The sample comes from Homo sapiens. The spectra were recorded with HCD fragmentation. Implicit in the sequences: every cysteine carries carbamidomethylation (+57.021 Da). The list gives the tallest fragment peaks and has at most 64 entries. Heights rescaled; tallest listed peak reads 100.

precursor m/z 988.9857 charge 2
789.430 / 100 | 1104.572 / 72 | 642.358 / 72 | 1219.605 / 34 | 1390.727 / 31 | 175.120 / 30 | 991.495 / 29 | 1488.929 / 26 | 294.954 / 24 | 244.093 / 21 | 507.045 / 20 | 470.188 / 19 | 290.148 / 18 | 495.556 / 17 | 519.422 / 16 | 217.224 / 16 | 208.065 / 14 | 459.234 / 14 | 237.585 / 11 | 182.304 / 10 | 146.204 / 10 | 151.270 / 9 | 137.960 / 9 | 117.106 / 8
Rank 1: GSENVTGLDLSDFPALADR
Confidence: fairly high, 90%
Calculated monoisotopic mass: 1975.9487 Da; Precursor mass error: +4.1 ppm; Intensity explained: 63%; Cleavages seen: 7 of 18; Taxon: Homo sapiens; Order taken from the database: G1-L8, S11-D12, P14-A17
Peak labels:
y1 +R: 175.120
y2 +D: 290.148
y6: 642.358
y7 +F: 789.430
y9 +SD: 991.495
y10 +L: 1104.572
y11 +D: 1219.605
b5-NH3: 470.188
EN internal: 244.093